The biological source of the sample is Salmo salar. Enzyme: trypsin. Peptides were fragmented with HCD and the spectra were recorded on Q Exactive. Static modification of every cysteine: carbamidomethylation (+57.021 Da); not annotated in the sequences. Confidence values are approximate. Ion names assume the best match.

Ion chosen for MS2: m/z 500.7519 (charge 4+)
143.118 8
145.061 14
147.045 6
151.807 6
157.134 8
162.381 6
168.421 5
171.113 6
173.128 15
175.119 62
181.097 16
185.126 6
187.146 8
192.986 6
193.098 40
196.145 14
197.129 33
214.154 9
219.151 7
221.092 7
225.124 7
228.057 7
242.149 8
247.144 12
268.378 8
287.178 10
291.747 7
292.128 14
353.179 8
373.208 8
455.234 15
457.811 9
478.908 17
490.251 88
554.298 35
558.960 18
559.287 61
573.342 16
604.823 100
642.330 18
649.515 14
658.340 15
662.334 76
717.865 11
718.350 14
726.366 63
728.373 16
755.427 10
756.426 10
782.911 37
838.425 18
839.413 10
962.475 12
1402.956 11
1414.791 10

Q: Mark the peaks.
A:
175.12 y1 +R
573.34 y4 +RIE
287.18 y4^2+
490.25 y8^2+
554.30 y9^2+ +K
604.82 y10^2+ +T
662.33 y11^2+ +D
726.37 y12^2+ +Q
782.91 y13^2+ +L
145.06 b2 +SG
728.37 y6-17
962.48 y8-17
838.43 y14-17^2+
193.10 GY-28 internal
214.15 QL-28 internal
221.09 GY internal
242.15 QL internal
292.13 YQ internal

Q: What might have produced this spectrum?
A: SGYQLQDTKAYGDRIER
How sure: almost certain, 99%
Other candidates: -